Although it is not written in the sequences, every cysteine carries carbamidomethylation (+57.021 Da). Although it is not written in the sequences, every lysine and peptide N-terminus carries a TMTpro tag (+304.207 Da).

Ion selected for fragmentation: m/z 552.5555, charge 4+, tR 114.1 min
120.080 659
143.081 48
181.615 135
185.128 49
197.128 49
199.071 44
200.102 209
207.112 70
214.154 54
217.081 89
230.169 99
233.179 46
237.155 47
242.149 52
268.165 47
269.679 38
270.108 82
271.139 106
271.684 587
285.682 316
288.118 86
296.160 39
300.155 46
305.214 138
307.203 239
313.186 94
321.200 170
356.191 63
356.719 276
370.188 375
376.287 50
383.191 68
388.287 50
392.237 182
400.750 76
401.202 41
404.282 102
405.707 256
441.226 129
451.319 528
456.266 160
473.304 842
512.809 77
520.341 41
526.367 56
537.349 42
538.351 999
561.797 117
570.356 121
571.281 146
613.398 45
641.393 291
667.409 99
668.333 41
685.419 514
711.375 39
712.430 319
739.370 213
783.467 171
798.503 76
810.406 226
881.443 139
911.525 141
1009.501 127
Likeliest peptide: VS[+79.9663]PAAAQLADTLFSK
Match confidence: confident, 99%
Molecular formula: C84[13C]14H162N19[15N]4O31P; Theoretical neutral mass: 2206.1896 Da; Precursor error: +1.5 ppm; Explained intensity: 65%; Cleavages seen: 11 of 14; Neutral mass: 2206.193 Da
Marked peaks:
120.080 659 Imm-F
143.081 48 internal-AA
181.615 135 ?
185.128 49 internal-LA
197.128 49 ?
199.071 44 internal-DT-H2O
200.102 209 internal-AQ
207.112 70 ?
214.154 54 internal-QL-CO
217.081 89 internal-DT
230.169 99 ?
233.179 46 ?
237.155 47 ?
242.149 52 internal-QL
268.165 47 ?
269.679 38 y2++
270.108 82 internal-ADT-H2O
271.139 106 internal-AAQ
271.684 587 ?
285.682 316 ?
288.118 86 internal-ADT
296.160 39 ?
300.155 46 internal-LAD
305.214 138 tag ion
307.203 239 ?
313.186 94 internal-AQL
321.200 170 ?
356.191 63 ?
356.719 276 ?
370.188 375 ?
376.287 50 a1+
383.191 68 ?
388.287 50 ?
392.237 182 ?
400.750 76 ?
401.202 41 internal-LADT
404.282 102 b1+
405.707 256 ?
441.226 129 ?
451.319 528 y1+
456.266 160 ?
473.304 842 b2-H3PO4+
512.809 77 ?
520.341 41 y2-H2O+
526.367 56 ?
537.349 42 ?
538.351 999 y2+
561.797 117 ?
570.356 121 b3-H3PO4+
571.281 146 b2+
613.398 45 ?
641.393 291 b4-H3PO4+
667.409 99 y3-H2O+
668.333 41 b3+
685.419 514 y3+
711.375 39 a4+
712.430 319 b5-H3PO4+
739.370 213 b4+
783.467 171 b6-H3PO4+
798.503 76 y4+
810.406 226 b5+
881.443 139 b6+
911.525 141 b7-H3PO4+
1009.501 127 b7+

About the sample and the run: Taxon: Homo sapiens. Protease: trypsin. How were the spectra acquired? On Orbitrap Eclipse, using HCD.